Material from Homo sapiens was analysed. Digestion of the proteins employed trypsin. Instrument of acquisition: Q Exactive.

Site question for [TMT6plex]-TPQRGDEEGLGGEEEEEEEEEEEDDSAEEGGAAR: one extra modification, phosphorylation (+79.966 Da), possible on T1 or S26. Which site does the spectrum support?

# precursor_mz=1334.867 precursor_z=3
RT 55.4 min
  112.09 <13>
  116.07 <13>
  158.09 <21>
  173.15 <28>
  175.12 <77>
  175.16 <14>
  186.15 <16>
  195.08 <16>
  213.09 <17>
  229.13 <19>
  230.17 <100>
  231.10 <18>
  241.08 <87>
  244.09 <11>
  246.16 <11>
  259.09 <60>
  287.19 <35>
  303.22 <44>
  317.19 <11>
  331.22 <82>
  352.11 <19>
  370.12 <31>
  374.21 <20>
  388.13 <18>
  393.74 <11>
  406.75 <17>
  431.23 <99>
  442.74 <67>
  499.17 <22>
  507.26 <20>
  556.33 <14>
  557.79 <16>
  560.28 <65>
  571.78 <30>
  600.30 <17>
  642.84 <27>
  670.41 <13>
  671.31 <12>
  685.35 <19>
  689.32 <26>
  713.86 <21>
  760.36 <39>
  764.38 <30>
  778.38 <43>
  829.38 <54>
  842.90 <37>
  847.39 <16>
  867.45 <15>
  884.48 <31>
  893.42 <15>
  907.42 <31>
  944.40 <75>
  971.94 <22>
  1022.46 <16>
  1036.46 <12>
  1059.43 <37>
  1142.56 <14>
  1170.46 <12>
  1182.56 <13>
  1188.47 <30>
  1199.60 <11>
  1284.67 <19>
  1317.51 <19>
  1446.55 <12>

When tested against b1 at 331.22, b6^2 at 442.74 and b13^2 at 778.38, the placement at S26 holds and the placement at T1 does not. The modification lies on S26, hence [TMT6plex]-TPQRGDEEGLGGEEEEEEEEEEEDDS[Phospho]AEEGGAAR.

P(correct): 99%
Peak identities: 112.09 imm R-17, 158.09 y1-17, 175.12 y1, 229.13 y2-17, 230.17 tag ion, 231.10 int EE-28, 241.08 int EE-18, 244.09 int GGE, 246.16 y2, 259.09 int EE, 303.22 a1, 317.19 y3, 331.22 b1, 370.12 int EEE-18, 374.21 y4, 388.13 int EEE, 431.23 y5, 442.74 b6^2, 507.26 b7^2, 556.33 b3, 560.28 y6, 571.78 b8^2, 600.30 b9^2, 671.31 y7-18, 685.35 b11^2, 689.32 y7, 713.86 b12^2, 760.36 y8, 778.38 b13^2, 829.38 y9-98, 842.90 b14^2, 867.45 b6-17, 884.48 b6, 907.42 b15^2, 944.40 y10-98, 971.94 b16^2, 1036.46 b17^2, 1059.43 y11-98, 1142.56 b8, 1182.56 b9-17, 1188.47 y12-98, 1317.51 y13-98, 1446.55 y14-98